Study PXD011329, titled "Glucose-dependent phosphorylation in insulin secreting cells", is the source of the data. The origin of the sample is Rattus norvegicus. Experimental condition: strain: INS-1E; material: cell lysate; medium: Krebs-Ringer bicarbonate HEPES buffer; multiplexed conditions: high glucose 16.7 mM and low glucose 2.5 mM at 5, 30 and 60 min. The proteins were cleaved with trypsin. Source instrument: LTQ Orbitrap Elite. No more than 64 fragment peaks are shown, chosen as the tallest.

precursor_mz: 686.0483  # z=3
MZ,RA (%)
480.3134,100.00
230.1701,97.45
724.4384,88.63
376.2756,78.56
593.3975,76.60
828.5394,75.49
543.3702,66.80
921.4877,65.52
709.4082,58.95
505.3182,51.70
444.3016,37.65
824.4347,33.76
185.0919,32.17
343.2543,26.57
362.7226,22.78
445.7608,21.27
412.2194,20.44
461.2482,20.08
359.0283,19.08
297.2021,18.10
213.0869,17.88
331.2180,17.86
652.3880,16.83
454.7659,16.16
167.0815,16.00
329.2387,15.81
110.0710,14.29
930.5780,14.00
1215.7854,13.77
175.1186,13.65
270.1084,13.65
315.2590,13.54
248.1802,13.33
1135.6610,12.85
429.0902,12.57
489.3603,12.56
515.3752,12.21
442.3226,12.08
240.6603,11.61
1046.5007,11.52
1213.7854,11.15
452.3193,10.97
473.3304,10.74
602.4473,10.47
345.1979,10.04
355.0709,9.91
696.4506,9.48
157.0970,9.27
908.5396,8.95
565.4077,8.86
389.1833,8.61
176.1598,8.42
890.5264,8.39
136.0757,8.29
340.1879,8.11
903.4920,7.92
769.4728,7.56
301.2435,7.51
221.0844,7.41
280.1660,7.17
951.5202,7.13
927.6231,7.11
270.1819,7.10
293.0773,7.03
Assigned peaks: y1 +K(+229.16) at 376.2756, y2 +E at 505.3182, y3 +F at 652.3880, y4 +G at 709.4082, y5 +D at 824.4347, y6 +P at 921.4877, y6++ at 461.2482, b1 +(+229.16)-I at 343.2543, b2 +H at 480.3134, b2++ at 240.6603, b3 +I at 593.3975, b3++ at 297.2021, b4 +M at 724.4384, b4++ at 362.7226, b6++ +PS at 454.7659, b6-H2O++ at 445.7608, a1 at 315.2590, a2 at 452.3193, a3 at 565.4077, internal-PS-CO at 157.0970, internal-PS-H2O at 167.0815, internal-PS at 185.0919, internal-PD at 213.0869, internal-PDG at 270.1084, internal-PSLN at 412.2194, immonium H at 110.0710, whole tag at 230.1701
Candidates, best first:
* (+229.16)-IHIMPSLNPDGFEK(+229.16) [0.99]
Share of listed intensity explained: 64%
Backbone bonds with an ion: 11 of 13
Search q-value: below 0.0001
Source protein: Carboxypeptidase E (Cpe, P15087)
Residues: 151-164
Protein's organism: Rattus norvegicus
Measured neutral mass: 2055.123 Da
Stretches of unproven order: P5-S6, L7-N8